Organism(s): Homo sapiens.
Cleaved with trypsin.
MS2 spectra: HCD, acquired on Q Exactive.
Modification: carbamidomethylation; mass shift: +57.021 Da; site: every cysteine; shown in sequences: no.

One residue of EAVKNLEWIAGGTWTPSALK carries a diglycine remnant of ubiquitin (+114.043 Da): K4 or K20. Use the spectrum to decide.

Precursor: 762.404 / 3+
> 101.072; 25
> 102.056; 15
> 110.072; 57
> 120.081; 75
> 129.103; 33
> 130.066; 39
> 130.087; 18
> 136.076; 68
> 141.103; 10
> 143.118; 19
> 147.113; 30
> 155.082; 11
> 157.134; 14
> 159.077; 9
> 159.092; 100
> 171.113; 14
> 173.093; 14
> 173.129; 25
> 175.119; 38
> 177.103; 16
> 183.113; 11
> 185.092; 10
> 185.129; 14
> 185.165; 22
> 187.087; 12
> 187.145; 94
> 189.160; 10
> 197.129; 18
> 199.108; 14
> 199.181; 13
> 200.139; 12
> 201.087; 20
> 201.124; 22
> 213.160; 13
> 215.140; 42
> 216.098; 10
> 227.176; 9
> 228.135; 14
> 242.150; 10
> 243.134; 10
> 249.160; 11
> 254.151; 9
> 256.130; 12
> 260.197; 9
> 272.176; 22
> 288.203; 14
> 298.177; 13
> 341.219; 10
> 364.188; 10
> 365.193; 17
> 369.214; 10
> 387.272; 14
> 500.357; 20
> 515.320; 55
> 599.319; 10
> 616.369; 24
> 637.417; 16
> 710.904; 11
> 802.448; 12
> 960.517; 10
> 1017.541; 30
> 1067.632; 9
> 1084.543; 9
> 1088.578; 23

Placement on K4 fits y1 at 147.113, y5 at 515.320 and y6 at 616.369; placement on K20 does not. EAVK(gg)NLEWIAGGTWTPSALK, with K4 as the site.

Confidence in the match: high
Fragment matches: a1 = 102.056; y1-H2O = 129.103; y1-NH3 = 130.087; y1 = 147.113; Imm-W = 159.092; a2 = 173.093; b2 = 201.087; y4-NH3^2 = 201.124; GGT internal = 216.098; IAG internal = 242.150; y5-H2O^2 = 249.160; PSA internal = 256.130; y2 = 260.197; PSAL internal = 369.214; y5 = 515.320; b9^2 = 599.319; y6 = 616.369; y7 = 802.448; y9 = 960.517; y10 = 1017.541; b8 = 1084.543; y11 = 1088.578